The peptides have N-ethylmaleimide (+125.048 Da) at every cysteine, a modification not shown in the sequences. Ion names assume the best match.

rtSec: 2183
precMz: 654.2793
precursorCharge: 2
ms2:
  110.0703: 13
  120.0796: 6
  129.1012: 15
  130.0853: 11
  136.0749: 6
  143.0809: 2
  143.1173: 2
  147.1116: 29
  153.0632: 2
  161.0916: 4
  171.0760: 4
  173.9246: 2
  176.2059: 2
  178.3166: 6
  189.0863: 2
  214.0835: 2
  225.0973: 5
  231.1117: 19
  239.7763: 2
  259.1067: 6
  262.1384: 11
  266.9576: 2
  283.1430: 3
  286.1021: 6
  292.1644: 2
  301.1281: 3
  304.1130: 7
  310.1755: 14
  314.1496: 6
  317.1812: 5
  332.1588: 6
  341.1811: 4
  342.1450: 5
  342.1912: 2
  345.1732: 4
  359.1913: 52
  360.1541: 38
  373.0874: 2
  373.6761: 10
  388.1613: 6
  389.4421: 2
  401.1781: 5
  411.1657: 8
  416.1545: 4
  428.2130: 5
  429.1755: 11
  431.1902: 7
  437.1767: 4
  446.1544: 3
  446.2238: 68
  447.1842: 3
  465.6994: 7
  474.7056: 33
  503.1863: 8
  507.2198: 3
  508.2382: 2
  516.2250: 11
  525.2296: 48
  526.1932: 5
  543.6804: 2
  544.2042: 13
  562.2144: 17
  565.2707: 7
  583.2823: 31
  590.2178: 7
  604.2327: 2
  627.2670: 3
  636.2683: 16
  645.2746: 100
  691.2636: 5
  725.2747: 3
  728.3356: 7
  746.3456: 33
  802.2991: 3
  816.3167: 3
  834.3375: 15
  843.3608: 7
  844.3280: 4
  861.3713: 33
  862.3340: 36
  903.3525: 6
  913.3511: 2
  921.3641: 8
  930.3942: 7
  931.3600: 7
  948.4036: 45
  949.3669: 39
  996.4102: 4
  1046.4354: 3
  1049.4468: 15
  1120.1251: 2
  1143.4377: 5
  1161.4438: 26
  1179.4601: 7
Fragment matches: 645.2746 is precursor-H2O++ | 446.2238 is y4+ | 359.1913 is y3+ | 525.2296 is y9++ | 948.4036 is y8+ | 949.3669 is b8+ | 360.1541 is b3+ | 862.3340 is b7+ | 861.3713 is y7+ | 474.7056 is y8++ | 746.3456 is y6+ | 583.2823 is y5+ | 147.1116 is y1+ | 1161.4438 is b10+ | 231.1117 is a2+ | 562.2144 is b5+ | 834.3375 is a7+ | 129.1012 is y1-H2O+ | 1049.4468 is y9+ | 110.0703 is Imm-H | 544.2042 is b5-H2O+ | 516.2250 is y9-H2O++ | 130.0853 is y1-NH3+ | 262.1384 is y2+ | 429.1755 is b4-H2O+ | 373.6761 is y6++ | 503.1863 is int. SDYH | 565.2707 is y5-H2O+ | 843.3608 is y7-H2O+ | 930.3942 is y8-H2O+ | 728.3356 is y6-H2O+ | 431.1902 is y7++ | 465.6994 is y8-H2O++ | 931.3600 is b8-H2O+ | 304.1130 is int. TSD | 259.1067 is b2+ | 332.1588 is a3+ | 286.1021 is int. TSD-H2O | 136.0749 is Imm-Y | 388.1613 is int. YHS | 120.0796 is Imm-F | 342.1450 is b3-H2O+ | 225.0973 is int. HS | 1143.4377 is b10-H2O+ | 428.2130 is y4-H2O+ | 161.0916 is int. TS-CO | 416.1545 is int. DYH | 171.0760 is int. TS-H2O | 844.3280 is b7-H2O+ | 437.1767 is int. HSPD | 341.1811 is y3-H2O+ | 725.2747 is b6+ | 447.1842 is b4+ | 301.1281 is int. YH | 283.1430 is y5-H2O++ | 189.0863 is int. TS
Sequence: [Gln->pyro-Glu]-QFTSDYHSPDK (confidence 99%)
Mods: cyclisation to pyroglutamate on the N-terminus
Elemental formula: C58H78N14O21
Precursor mass error: -1.9 ppm
Bond coverage: 9 of 10
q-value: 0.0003
Neutral mass: 1306.544 Da

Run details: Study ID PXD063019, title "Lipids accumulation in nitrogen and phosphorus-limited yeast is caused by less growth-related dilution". The study's record names Yarrowia lipolytica and Rhodotorula toruloides. Sample details: strain: IFO0880; material: cells; method: label-free data-dependent acquisition, Orbitrap Fusion Lumos. The peptides come from proteins digested with trypsin. Fragmentation by HCD.